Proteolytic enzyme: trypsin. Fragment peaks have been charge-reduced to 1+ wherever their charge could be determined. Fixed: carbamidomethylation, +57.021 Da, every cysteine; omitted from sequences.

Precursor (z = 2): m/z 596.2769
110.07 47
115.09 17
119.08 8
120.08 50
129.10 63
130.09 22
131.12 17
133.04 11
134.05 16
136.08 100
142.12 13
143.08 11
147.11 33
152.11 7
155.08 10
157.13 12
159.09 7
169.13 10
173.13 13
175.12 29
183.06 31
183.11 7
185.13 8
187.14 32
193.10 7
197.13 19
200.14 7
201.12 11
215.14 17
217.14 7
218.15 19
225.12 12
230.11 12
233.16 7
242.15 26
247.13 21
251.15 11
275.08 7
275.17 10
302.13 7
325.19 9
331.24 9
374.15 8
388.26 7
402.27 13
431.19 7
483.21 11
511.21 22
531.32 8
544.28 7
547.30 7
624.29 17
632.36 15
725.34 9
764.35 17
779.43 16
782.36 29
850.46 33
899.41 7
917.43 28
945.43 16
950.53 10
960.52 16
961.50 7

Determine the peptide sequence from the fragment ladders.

Precursor (2+) at m/z 596.2769: neutral mass 1190.539 Da.

Reading from the N-terminal end, the b series starts at a proton (1.007):
b2 275.08: +274.07 = a gap that could be C(+57.02) + N
b3 374.15: +99.07 = V
b4 511.21: +137.06 = H
b5 624.29: +113.08 = L/I
b6 725.34: +101.05 = T
b7 782.36: +57.02 = G
b8 945.43: +163.07 = Y
Mass difference, last b ion to MH+ minus H2O: 228.11 = a gap that could be D + L/I, or E + V, or M + P

Together the steps give [274.07]VHLTGY[228.11], with each open stretch written as its mass. Any L could be I.

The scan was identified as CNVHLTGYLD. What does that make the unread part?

C[+57.0215]N accounts for the 274.07 gap (calc. 274.074).
LD accounts for the 228.11 gap (calc. 228.111).
Calculated mass 1190.539 Da; observed 1190.539 Da.

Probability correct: 99%
Annotated peaks: 110.07 imm H | 133.04 a1 | 134.05 y1 | 136.08 imm Y | 247.13 y2 | 275.08 b2 | 374.15 b3 | 483.21 a4 | 511.21 b4 | 624.29 b5 | 725.34 b6 | 764.35 b7-H2O | 782.36 b7 | 917.43 a8 | 945.43 b8